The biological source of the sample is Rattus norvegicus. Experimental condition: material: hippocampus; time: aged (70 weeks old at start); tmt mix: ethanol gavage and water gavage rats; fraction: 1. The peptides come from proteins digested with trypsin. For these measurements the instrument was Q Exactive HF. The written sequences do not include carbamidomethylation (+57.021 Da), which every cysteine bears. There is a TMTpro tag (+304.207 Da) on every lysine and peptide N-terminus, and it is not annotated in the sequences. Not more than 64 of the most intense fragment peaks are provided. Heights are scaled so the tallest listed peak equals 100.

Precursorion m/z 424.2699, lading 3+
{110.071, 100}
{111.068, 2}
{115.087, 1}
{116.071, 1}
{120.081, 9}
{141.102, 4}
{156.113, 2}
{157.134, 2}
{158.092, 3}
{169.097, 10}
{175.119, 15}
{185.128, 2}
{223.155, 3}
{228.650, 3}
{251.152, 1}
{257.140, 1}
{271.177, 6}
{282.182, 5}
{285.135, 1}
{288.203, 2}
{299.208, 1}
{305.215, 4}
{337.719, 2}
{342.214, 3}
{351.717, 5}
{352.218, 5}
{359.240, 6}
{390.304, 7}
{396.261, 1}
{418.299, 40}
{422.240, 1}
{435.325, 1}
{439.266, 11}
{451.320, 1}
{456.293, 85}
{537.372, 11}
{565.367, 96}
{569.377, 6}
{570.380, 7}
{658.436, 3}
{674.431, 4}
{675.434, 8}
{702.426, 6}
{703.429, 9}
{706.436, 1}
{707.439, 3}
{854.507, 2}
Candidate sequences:
* LFHIPAIR (confident)
Modifications: only the fixed ones | Elemental formula: C55[13C]7H100N14[15N]2O12 | Theoretical neutral mass: 1269.7882 Da | Backbone bonds with an ion: 7 of 7 | Measured neutral mass: 1269.788 Da | Residues whose order the peaks leave open: none
What each peak is: 110.071 Imm-H, 120.081 Imm-F, 141.102 internal PA-CO, 157.134 internal AI-CO, 158.092 y1-NH3+, 169.097 internal PA, 175.119 y1+, 185.128 internal AI, 223.155 internal HI-CO, 228.650 y4++, 251.152 internal HI, 257.140 internal FH-CO, 271.177 y2-NH3+, 282.182 internal IPA, 285.135 internal FH, 288.203 y2+, 305.215 tag ion, 342.214 y3-NH3+, 351.717 b3++, 359.240 y3+, 390.304 a1+, 418.299 b1+, 439.266 y4-NH3+, 456.293 y4+, 537.372 a2+, 565.367 b2+, 569.377 y5+, 674.431 a3+, 702.426 b3+, 706.436 y6+